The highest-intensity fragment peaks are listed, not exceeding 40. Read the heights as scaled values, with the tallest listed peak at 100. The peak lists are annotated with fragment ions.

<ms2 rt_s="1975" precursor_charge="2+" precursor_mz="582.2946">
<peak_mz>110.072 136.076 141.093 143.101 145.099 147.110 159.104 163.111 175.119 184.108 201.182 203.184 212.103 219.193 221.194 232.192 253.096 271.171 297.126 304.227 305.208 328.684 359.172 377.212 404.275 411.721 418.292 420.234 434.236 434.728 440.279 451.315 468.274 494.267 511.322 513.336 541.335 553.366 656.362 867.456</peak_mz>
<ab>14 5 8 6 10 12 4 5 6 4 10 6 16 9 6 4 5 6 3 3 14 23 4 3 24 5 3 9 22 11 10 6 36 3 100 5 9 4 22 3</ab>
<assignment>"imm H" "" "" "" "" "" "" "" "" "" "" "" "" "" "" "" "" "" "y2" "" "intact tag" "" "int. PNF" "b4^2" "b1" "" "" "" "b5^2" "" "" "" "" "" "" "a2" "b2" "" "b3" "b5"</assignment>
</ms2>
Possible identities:
* (itraq8)-VHDPNFM 0.95
Modified residues: an iTRAQ 8-plex tag on the N-terminus
Elemental formula: C45[13C]7H78N13[15N]O14S
Calculated monoisotopic mass: 1162.5748 Da
Intensity explained: 27%
Cleavages seen: 5 of 6
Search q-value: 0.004
Protein match: Lectin (C7M84_003721, A0A3R7PUQ6)
Protein positions: 69-75
Taxon: Penaeus vannamei
Specificity: one end was not made by the enzyme

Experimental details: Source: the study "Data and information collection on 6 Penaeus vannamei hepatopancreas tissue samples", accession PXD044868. Source species: Penaeus vannamei. The sample: material: hepatopancreas; treatment: white spot syndrome virus infection; time: 12 h post infection. Protease: trypsin. Which instrument? Q Exactive HF.